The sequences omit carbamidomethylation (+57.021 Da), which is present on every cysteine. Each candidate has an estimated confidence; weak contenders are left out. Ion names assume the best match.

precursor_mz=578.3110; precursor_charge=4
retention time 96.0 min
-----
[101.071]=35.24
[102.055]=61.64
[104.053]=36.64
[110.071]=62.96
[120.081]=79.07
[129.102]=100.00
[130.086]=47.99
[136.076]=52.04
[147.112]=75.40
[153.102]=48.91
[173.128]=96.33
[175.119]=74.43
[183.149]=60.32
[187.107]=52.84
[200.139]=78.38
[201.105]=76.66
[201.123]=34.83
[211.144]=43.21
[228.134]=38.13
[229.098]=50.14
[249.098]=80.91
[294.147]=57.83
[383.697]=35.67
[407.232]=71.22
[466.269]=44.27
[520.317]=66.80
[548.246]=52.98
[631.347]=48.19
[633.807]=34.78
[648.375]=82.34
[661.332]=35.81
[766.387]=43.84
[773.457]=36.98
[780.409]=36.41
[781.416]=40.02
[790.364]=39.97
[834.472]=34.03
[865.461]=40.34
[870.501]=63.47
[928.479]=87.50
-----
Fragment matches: 147.11 -> y1 +K | 294.15 -> y2 +M[+15.9949] | 407.23 -> y3 +L | 520.32 -> y4 +L | 648.38 -> y5 +Q | 834.47 -> y7 +SV | 466.27 -> y8++ +P | 211.14 -> b2 +LP | 633.81 -> b12++ | 129.10 -> y1-H2O | 130.09 -> y1-NH3 | 631.35 -> y5-NH3 | 183.15 -> a2 | 101.07 -> imm(Q) | 102.06 -> imm(E) | 104.05 -> imm(M) | 110.07 -> imm(H)
Peptide call: LPMASSLEHGKDLPSVQLLM[+15.9949]K
ID confidence: fairly high
Alternative assignments: none
Mods: oxidation on M20 | Elemental formula: C101H172N26O31S2 | Matched intensity: 43% | Bonds covered: 9 of 20 | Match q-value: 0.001
Likely interfering peptide: CLLLHEVPTGEIVVR, 3+, precursor 578.99. Ions: 175.12 -> y1 | 766.39 -> b6 | 773.46 -> y7 | 865.46 -> b7 | 870.50 -> y8

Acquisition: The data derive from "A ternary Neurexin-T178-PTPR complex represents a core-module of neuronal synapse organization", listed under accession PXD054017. Species listed for the study: Mus musculus and Rattus norvegicus. Conditions of this sample: material: brain membrane fraction; treatment: none (input membranes); method: Q Exactive HF-X, HCD top25. Digest: trypsin. Fragmentation method: HCD.